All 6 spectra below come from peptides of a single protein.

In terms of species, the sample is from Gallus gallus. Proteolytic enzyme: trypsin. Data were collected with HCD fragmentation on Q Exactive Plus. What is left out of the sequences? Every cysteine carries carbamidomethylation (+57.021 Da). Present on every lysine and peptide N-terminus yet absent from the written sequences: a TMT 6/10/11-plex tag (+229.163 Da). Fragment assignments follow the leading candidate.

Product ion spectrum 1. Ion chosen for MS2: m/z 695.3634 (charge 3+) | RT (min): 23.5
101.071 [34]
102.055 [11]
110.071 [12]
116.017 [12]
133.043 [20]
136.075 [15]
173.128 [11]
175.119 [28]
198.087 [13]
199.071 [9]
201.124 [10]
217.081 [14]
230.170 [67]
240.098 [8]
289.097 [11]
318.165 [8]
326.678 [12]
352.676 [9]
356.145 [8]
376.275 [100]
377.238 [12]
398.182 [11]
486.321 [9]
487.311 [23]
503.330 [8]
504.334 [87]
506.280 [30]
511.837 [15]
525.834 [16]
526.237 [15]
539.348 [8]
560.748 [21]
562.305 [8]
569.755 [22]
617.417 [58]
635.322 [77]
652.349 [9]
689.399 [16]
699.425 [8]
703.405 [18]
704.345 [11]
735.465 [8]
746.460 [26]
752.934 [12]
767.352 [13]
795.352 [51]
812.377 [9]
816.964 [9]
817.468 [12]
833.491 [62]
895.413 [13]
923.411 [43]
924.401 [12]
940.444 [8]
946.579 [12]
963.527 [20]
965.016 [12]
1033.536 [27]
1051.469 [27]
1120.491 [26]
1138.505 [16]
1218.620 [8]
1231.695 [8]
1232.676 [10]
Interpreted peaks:
mz,ion
376.275,y1+ +K
504.334,y2+ +Q
617.417,y3+ +L
746.460,y4+ +E
833.491,y5+ +S
946.579,y6+ +L
377.238,b1+ +F
506.280,b2+ +E
635.322,b3+ +E
795.352,b4+ +C
923.411,b5+ +Q
1051.469,b6+ +Q
1138.505,b7+ +S
486.321,y2-H2O+
487.311,y2-NH3+
1120.491,b7-H2O+
895.413,a5+
173.128,internal-SL-CO
199.071,internal-SE-H2O
201.124,internal-SL
217.081,internal-SE
289.097,internal-CQ
101.071,immonium Q
102.055,immonium E
133.043,immonium C(cam)
230.170,tag ion
Sequence: FEECQQSLSELQK 0.99

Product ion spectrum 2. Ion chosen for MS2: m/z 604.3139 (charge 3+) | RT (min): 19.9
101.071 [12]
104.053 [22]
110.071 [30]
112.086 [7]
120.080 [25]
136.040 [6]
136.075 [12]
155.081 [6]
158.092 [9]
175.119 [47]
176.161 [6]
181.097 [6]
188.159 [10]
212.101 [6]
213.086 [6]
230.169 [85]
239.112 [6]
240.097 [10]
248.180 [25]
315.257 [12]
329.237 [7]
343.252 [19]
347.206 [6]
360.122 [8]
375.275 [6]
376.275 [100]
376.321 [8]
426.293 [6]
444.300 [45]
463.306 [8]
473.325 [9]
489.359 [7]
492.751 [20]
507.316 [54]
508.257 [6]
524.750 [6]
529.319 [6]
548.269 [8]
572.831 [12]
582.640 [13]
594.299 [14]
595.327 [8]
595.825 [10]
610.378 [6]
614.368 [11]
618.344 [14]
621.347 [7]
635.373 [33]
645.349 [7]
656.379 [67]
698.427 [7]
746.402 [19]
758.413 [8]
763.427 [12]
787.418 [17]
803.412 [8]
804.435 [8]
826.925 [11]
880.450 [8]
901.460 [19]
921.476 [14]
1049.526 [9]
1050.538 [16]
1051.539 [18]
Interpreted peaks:
mz,ion
376.275,y1+ +K
507.316,y2+ +M
635.373,y3+ +Q
763.427,y4+ +Q
343.252,b1+ +I
444.300,b2+ +T
656.379,b4+ +PD
787.418,b5+ +M
901.460,b6+ +N
618.344,y3-NH3+
746.402,y4-NH3+
426.293,b2-H2O+
315.257,a1+
213.086,internal-PD
101.071,immonium Q
104.053,immonium M
230.169,tag ion
Sequence: ITPDMNM(ox)QQMK 0.98

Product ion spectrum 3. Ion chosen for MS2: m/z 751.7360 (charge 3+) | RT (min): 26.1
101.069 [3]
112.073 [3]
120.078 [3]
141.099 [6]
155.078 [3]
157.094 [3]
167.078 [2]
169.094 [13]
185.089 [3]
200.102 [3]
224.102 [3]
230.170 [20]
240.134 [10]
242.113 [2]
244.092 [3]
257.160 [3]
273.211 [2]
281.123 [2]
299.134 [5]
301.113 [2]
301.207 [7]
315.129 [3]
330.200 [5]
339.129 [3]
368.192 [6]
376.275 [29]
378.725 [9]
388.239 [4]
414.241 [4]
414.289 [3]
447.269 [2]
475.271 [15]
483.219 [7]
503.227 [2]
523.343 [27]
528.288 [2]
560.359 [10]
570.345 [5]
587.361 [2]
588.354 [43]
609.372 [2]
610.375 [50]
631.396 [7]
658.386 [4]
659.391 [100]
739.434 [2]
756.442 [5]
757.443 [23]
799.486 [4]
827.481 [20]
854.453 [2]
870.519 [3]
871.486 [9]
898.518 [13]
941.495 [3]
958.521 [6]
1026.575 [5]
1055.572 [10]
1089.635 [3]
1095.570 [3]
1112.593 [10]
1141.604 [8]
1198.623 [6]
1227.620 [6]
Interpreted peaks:
mz,ion
376.275,y1+ +K
523.343,y2+ +F
610.375,y3+ +S
757.443,y4+ +F
871.486,y5+ +N
958.521,y6+ +S
1055.572,y7+ +P
528.288,y7++
1112.593,y8+ +G
1227.620,y9+ +D
301.207,b1+ +A
388.239,b2+ +S
475.271,b3+ +S
588.354,b4+ +L
659.391,b5+ +A
756.442,b6+ +P
827.481,b7+ +A
898.518,b8+ +A
1026.575,b9+ +Q
1141.604,b10+ +D
1198.623,b11+ +G
739.434,y4-H2O+
854.453,y5-NH3+
941.495,y6-NH3+
1095.570,y8-NH3+
570.345,b4-H2O+
273.211,a1+
560.359,a4+
631.396,a5+
799.486,a7+
870.519,a8+
200.102,internal-AQ
224.102,internal-GPS-H2O
240.134,internal-APA
242.113,internal-GPS
244.092,internal-QD
281.123,internal-PSN-H2O
299.134,internal-PSN
301.113,internal-QDG
315.129,internal-AQD
368.192,internal-PAAQ
483.219,internal-PAAQD
230.170,tag ion
Sequence: ASSLAPAAQDGPSNFSFK 0.99

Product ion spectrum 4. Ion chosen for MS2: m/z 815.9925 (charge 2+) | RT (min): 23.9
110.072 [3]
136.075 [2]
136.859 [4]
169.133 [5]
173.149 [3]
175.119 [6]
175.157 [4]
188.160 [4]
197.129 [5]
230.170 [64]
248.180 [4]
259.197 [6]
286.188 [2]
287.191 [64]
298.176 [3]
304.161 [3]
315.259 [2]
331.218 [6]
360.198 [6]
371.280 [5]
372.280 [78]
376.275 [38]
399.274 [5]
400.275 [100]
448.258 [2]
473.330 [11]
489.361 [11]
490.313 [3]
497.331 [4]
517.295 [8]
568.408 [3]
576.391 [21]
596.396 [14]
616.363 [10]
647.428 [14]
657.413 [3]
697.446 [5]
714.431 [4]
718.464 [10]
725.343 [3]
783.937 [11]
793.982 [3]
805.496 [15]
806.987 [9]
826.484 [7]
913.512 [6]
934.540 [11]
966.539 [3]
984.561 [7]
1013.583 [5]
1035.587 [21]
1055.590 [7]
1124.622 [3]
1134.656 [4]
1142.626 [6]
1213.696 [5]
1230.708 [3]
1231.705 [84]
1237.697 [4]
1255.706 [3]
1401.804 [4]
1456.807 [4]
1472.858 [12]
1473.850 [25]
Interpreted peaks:
mz,ion
376.275,y1+ +K
489.361,y2+ +L
576.391,y3+ +S
647.428,y4+ +A
718.464,y5+ +A
805.496,y6+ +S
934.540,y7+ +E
1035.587,y8+ +T
1134.656,y9+ +V
1231.705,y10+ +P
616.363,y10++
287.191,b1+ +G
400.275,b2+ +I
497.331,b3+ +P
596.396,b4+ +V
697.446,b5+ +T
826.484,b6+ +E
913.512,b7+ +S
984.561,b8+ +A
1055.590,b9+ +A
1142.626,b10+ +S
1255.706,b11+ +L
1213.696,y10-H2O+
966.539,b8-H2O+
1124.622,b10-H2O+
1237.697,b11-H2O+
259.197,a1+
372.280,a2+
806.987,precursor-H2O++
169.133,internal-PV-CO
197.129,internal-PV
298.176,internal-PVT
230.170,tag ion
Sequence: GIPVTESAASLK 0.99

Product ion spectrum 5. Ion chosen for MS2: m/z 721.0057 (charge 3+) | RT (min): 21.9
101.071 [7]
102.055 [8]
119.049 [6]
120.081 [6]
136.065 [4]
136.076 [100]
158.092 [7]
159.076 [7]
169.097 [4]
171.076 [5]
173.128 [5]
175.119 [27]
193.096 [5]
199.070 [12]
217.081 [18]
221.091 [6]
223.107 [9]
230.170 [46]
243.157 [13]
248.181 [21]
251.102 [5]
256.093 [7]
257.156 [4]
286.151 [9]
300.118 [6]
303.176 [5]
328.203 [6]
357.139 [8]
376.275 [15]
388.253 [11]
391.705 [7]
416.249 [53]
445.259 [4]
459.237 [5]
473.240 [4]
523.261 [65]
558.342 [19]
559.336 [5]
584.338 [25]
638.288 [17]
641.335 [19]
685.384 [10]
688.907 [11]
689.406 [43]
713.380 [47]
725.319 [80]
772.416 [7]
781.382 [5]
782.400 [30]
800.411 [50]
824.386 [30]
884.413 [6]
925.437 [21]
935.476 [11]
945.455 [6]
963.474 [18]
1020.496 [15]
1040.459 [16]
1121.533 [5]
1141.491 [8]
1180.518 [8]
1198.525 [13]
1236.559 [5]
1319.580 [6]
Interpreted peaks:
mz,ion
175.119,y1+ +R
303.176,y2+ +Q
523.261,y4+ +GY
638.288,y5+ +D
725.319,y6+ +S
824.386,y7+ +V
925.437,y8+ +T
1040.459,y9+ +D
1198.525,y11+ +GT
416.249,b1+ +W
584.338,b3+ +PA
713.380,b4+ +E
800.411,b5+ +S
963.474,b6+ +Y
1020.496,b7+ +G
1121.533,b8+ +T
1236.559,b9+ +D
158.092,y1-NH3+
286.151,y2-NH3+
1180.518,y11-H2O+
782.400,b5-H2O+
945.455,b6-H2O+
388.253,a1+
685.384,a4+
772.416,a5+
935.476,a6+
159.076,internal-GT
169.097,internal-PA
193.096,internal-YG-CO
199.070,internal-ES-H2O
217.081,internal-ES
221.091,internal-YG
223.107,internal-SY-CO
251.102,internal-SY
101.071,immonium Q
102.055,immonium E
136.076,immonium Y
230.170,tag ion
Sequence: WPAESYGTDTVSDGYQR 0.99

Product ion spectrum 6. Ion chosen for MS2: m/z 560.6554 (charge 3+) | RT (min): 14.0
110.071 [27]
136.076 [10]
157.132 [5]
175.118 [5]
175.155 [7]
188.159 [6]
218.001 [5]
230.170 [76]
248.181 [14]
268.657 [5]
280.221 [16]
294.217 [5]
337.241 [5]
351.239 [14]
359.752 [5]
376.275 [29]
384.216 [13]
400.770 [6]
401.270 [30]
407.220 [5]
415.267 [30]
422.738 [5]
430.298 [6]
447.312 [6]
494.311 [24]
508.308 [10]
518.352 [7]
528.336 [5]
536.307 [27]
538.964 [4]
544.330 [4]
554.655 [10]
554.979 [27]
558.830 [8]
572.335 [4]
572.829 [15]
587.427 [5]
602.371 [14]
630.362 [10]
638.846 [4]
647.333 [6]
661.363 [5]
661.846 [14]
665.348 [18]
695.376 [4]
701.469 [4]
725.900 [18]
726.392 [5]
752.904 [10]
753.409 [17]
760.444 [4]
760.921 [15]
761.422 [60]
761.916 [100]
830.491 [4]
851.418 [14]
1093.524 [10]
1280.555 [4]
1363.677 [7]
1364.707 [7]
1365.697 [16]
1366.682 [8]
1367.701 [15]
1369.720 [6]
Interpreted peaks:
mz,ion
376.275,y1+ +K
536.307,y2+ +C
268.657,y2++
665.348,y3+ +E
1093.524,y6+ +NQW
587.427,b1+ +K
294.217,b1++
701.469,b2+ +N
351.239,b2++
415.267,b3++ +Q
508.308,b4++ +W
572.829,b5++ +E
647.333,y3-H2O+
554.655,precursor-H2O+++
554.979,precursor-NH3+++
230.170,tag ion
Sequence: KNQWECK 0.99

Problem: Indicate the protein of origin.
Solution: E3 SUMO-protein ligase RanBP2 (LOC776067, A0A8V0YKW9).